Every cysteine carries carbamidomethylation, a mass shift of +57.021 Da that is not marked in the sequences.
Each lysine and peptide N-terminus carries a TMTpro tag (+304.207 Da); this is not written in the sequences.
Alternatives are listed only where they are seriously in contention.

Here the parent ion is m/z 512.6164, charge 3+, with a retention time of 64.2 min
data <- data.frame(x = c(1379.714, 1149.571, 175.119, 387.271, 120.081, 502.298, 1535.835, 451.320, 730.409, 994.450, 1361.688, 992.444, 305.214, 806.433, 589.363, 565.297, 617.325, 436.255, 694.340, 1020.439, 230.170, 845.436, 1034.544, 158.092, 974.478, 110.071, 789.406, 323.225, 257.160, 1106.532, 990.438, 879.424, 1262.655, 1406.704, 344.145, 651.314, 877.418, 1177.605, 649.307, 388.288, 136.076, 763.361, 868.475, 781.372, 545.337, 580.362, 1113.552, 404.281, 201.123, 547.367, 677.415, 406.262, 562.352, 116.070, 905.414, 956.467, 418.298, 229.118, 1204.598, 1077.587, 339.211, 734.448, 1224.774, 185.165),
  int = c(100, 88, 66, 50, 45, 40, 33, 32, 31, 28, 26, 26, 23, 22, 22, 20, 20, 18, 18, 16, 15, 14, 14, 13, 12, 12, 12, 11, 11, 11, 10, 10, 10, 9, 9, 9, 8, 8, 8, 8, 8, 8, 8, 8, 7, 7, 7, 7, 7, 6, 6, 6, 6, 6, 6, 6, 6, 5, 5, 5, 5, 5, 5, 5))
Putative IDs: {"TREDLDDLVR": "99%"}
Mods: only the fixed ones
Mass error: -0.1 ppm
Explained intensity: 45%
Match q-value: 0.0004
From protein: L-xylulose reductase (Dcxr, Q91X52)
Taxon: Mus musculus
Observed mass: 1534.827 Da
Order not fixed by the main ion series: none
Ions assigned: 158.092 is y1-NH3; 175.119 is y1; 257.160 is y2-NH3; 305.214 is tag ion; 344.145 is DLD internal; 387.271 is y3; 406.262 is b1; 502.298 is y4; 545.337 is b2-NH3; 617.325 is y5; 730.409 is y6; 789.406 is b4-NH3; 806.433 is b4; 845.436 is y7; 956.467 is y8-H2O; 974.478 is y8; 1034.544 is b6; 1113.552 is y9-NH3; 1149.571 is b7; 1262.655 is b8; 1535.835 is prec

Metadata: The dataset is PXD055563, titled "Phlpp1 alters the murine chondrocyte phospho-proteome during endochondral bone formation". Organism: Mus musculus. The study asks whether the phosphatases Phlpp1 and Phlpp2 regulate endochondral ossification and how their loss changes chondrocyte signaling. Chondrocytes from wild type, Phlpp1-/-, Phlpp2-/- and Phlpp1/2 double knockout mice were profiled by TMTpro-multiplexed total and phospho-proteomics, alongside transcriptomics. Sample details: material: chondrocytes; extract: total protein (unenriched); fraction: 01. Proteins were subjected to digestion with trypsin. For these measurements the instrument was Orbitrap Fusion Lumos.